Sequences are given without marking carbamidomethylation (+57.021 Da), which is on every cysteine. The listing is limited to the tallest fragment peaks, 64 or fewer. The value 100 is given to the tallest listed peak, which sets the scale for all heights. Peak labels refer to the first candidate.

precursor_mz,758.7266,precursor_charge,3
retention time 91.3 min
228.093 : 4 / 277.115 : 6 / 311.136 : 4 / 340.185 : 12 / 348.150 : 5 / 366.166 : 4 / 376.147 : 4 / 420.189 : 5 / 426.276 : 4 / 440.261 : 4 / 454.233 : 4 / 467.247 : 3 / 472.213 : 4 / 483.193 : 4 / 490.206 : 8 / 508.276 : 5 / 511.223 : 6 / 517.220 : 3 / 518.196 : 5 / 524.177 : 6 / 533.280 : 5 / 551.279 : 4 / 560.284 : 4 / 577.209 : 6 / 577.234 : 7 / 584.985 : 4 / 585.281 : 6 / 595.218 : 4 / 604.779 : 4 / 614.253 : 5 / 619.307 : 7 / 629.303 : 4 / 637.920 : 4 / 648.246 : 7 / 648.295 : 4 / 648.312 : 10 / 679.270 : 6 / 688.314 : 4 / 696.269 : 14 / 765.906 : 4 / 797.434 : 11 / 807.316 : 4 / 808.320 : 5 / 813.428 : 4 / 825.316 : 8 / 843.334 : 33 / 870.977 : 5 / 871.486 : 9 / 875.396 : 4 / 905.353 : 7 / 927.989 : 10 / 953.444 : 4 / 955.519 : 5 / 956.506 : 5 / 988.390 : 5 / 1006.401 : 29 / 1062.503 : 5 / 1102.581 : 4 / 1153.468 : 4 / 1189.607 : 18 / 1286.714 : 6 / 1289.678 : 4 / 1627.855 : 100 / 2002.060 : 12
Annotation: internal LPE 340.185; b4 420.189; internal NLPE 454.233; b6-H2O 629.303; y13²⁺ 765.906; y6 797.434; y15²⁺ 870.977; y15²⁺ iso1 871.486; y16²⁺ 927.989; y8 955.519; y9 1102.581; y10 1189.607; y14 1627.855; y17 2002.060
Hits:
#1 SGQFNLPEIVSFGTWHVVTR | probable
Mods: none; Formula: C105H156N28O29; Error: -0.6 ppm; Intensity explained: 39%; Bonds covered: 9 of 19; Neutral mass: 2273.158 Da; Order taken from the database: S1-Q3, E8-V10, G13-T14, W15-R20

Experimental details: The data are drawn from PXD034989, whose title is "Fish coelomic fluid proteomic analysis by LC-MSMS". Proteins were proteolysed with trypsin. The mass spectrometer was timsTOF Pro.